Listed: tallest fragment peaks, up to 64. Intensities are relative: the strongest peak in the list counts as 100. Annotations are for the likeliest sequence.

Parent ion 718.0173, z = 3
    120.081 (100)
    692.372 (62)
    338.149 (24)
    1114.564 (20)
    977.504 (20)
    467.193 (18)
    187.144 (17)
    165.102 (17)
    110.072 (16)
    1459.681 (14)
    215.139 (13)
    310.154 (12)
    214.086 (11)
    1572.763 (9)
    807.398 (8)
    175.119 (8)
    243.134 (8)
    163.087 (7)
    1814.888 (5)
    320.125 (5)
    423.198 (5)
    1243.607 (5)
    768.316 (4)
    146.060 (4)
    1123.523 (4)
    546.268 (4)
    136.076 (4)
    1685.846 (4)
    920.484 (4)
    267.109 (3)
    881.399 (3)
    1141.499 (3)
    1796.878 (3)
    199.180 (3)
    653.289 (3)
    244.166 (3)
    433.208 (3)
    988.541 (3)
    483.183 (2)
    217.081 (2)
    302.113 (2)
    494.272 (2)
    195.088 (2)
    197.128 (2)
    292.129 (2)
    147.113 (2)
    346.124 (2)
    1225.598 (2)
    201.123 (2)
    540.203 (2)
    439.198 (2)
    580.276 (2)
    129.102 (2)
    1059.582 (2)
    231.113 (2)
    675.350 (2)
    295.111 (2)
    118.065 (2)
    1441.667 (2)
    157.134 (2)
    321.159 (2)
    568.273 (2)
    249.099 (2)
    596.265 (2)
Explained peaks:
* 175.119 = y1
* 494.272 = y4
* 692.372 = y6
* 807.398 = y7
* 920.484 = y8
* 977.504 = y9
* 1114.564 = y10
* 1243.607 = y11
* 1459.681 = y13
* 1572.763 = y14
* 1685.846 = y15
* 338.149 = b2
* 467.193 = b3
* 580.276 = b4
* 321.159 = y2-NH3
* 1225.598 = y11-H2O
* 1441.667 = y13-H2O
* 675.350 = b5-H2O
* 310.154 = a2
* 439.198 = a3
* 195.088 = int HG
* 201.123 = int IS
* 215.139 = int EI-CO
* 217.081 = int SE
* 243.134 = int EI
* 249.099 = int EH-H2O
* 267.109 = int EH
* 292.129 = int W(+3.99)E-CO
* 302.113 = int W(+3.99)E-H2O
* 320.125 = int W(+3.99)E
* 346.124 = int SEE
* 423.198 = int HGID
* 433.208 = int W(+3.99)EI
* 483.183 = int SEEH
* 110.072 = immonium H
* 120.081 = immonium F
* 136.076 = immonium Y
Suggested sequence: FW(+3.99)EIISEEHGIDPTGVYR
Confidence: 90%
Modifications: oxidation to kynurenine on W2; Chemical formula: C98H142N24O31; Monoisotopic mass: 2151.0273 Da; Mass error: +1.3 ppm; Share of listed intensity explained: 77%; Bonds covered: 12 of 17; Observed mass: 2151.030 Da; Residues whose order the peaks leave open: F1-W2, S6-E7, P13-T14, G15-Y17

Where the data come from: Organisms in this study: Spodoptera frugiperda and Trichoplusia ni. The sample: strain: Sf21; material: cells; extract: tryptic peptides, high pH reversed-phase prefractionated; method: MaxQuant Andromeda peak list, HCD FTMS. The sample was digested using trypsin. These are deconvoluted peaks, so an ion of higher charge, the precursor included, can appear at its 1+ m/z.